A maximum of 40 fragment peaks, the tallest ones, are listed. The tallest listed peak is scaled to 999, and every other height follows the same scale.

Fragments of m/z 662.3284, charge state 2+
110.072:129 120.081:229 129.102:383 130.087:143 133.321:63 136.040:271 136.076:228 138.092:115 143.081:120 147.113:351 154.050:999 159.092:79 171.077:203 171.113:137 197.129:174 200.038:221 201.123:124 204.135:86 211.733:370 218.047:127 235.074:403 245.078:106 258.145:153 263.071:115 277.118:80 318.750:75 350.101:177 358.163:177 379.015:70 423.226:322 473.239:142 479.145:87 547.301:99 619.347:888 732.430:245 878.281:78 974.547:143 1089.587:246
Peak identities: y1 +K = 147.113; y3 +FE = 423.226; y5 +PV = 619.347; y6 +L = 732.430; y8 +EL = 974.547; y9 +D = 1089.587; b2 +SM(+15.99) = 235.074; b3 +D = 350.101; b4 +E = 479.145; y1-H2O = 129.102; y1-NH3 = 130.087; y2-H2O = 258.145; b2-CH4SO = 171.077; internal PV = 197.129; internal DE = 245.078; internal M(+15.99)D = 263.071; internal FE = 277.118; internal DEL = 358.163; internal PVFE = 473.239; imm. F = 120.081
Top hit: SM(+15.99)DELLPVFEK, 99%
Chemical formula: C59H94N12O20S; Precursor mass error: -0.4 ppm; Bonds covered: 7 of 10; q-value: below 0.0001; Protein match: Protein IolH (iolH, P42418); Location: 127-137; Taxon: Bacillus subtilis; Measured neutral mass: 1322.642 Da; Order taken from the database: S1-M2, P7-V8, F9-E10

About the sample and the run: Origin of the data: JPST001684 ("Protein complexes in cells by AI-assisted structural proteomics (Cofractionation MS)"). Species sampled: Bacillus subtilis subsp. subtilis str. 168. Conditions of this sample: strain: 168. Peptides were generated by digestion with trypsin. Spectrometer: Q Exactive.